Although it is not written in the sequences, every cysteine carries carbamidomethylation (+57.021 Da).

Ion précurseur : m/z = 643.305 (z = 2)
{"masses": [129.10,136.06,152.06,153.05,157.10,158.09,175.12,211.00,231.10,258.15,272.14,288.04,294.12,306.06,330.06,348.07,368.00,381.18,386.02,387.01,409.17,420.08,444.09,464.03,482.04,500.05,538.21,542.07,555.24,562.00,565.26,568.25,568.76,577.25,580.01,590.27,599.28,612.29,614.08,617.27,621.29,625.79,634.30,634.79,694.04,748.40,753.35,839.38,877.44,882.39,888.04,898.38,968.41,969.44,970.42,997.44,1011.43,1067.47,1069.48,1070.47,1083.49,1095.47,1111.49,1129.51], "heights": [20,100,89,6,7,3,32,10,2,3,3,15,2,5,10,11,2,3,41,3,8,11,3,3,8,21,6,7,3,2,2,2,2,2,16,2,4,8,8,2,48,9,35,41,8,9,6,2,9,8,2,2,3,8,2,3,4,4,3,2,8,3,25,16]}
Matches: {"GVTEETTTGVNR with a sodium ion in place of a proton (+21.982 Da) (unlocalised)": "probable, 90%"}
Source protein: Adenosylhomocysteinase (ahcY, Q57AG3)
Residues: 188-199
Species: Brucella abortus
Neutral mass: 1284.595 Da
Fragment matches: y1 (175.12) | y7 (748.40) | y8 (877.44) | y10 (1129.51) | y10^2+ (565.26) | b2 (157.10) | b3 (258.15) | b4 (409.17) | b5 (538.21) | b9 (898.38) | b10 (997.44) | b11 (1111.49) | y1-NH3 (158.09) | y2-NH3 (272.14) | y9-NH3 (1011.43) | a2 (129.10) | a4 (381.18) | a10 (969.44) | a11 (1083.49) | precursor-H2O^2+ (634.30) | precursor-NH3^2+ (634.79)

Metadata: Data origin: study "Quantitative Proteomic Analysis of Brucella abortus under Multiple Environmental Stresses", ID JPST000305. Sample species: Brucella abortus. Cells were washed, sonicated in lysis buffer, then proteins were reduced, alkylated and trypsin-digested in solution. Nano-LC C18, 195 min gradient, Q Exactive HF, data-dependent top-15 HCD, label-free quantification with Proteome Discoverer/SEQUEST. Sample conditions: strain: 104-M; material: cells. Protease: trypsin.